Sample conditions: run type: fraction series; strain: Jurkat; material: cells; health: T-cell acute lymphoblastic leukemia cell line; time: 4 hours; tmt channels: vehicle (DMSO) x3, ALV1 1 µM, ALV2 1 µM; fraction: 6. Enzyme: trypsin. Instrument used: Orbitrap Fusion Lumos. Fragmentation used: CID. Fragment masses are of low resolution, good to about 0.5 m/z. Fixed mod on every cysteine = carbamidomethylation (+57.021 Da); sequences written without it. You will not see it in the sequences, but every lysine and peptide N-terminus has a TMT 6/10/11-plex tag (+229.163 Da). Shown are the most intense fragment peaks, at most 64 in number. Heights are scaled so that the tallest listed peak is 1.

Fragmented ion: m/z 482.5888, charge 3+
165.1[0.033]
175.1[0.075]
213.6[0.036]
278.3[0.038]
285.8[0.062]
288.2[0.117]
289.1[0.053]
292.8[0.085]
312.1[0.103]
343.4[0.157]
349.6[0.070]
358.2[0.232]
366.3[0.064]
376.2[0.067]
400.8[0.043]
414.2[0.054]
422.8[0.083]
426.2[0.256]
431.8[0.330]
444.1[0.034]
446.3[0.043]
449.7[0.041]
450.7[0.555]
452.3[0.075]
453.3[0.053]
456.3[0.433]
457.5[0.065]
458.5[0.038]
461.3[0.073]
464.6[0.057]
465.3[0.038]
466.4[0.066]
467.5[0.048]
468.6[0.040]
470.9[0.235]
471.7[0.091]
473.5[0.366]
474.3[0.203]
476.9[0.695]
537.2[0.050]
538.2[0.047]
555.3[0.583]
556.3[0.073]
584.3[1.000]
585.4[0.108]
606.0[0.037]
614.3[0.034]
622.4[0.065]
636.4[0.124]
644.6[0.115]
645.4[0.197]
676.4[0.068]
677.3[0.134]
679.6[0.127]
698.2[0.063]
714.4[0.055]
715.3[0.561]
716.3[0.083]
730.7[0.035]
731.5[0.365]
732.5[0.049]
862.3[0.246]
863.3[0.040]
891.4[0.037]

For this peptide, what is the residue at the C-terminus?
R, arginine.

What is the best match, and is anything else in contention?
LLQFCENHR
Certainty: 99%
Could also be: nothing close

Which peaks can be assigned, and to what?
584.3 (b3); 476.9 (precursor-H2O(3+)); 555.3 (y4); 715.3 (y5); 456.3 (b2); 731.5 (b4); 431.8 (y6(2+)); 426.2 (y3); 862.3 (y6); 358.2 (y5(2+)); 343.4 (b1); 636.4 (b8(2+)); 288.2 (y6(3+)); 585.4 (b3+i); 312.1 (y2); 292.8 (b3(2+)); 716.3 (y5+i); 422.8 (y6-H2O(2+)); 175.1 (y1); 556.3 (y4+i); 457.5 (b2+i); 366.3 (b4(2+)); 698.2 (y5-NH3); 714.4 (b4-NH3); 537.2 (y4-H2O); 732.5 (b4+i); 446.3 (b5(2+)); 863.3 (y6+i); 278.3 (y4(2+)); 891.4 (b5); 213.6 (y3(2+))